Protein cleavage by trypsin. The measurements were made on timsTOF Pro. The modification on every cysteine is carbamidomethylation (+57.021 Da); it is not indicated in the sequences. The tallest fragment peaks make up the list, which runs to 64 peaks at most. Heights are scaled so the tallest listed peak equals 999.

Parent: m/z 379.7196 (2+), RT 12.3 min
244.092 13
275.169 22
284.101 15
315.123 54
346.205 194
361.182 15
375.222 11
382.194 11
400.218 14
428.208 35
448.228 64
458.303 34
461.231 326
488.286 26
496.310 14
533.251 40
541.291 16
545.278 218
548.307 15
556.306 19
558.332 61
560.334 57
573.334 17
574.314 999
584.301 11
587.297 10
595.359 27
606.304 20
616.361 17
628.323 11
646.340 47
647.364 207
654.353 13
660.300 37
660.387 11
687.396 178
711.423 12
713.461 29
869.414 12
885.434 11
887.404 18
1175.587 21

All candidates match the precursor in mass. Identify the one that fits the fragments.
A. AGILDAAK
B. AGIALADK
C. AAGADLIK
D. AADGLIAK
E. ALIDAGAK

It is E, ALIDAGAK. Matched fragment ions of the b and y series: 2 for A, 1 for B, 2 for C, 4 for D and 6 for E.

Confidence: 0.99
Labelled peaks:
y3	275.169
y4	346.205
y5	461.231
y6	574.314
y7	687.396
b6	541.291
y6-H2O	556.306
internal DAG	244.092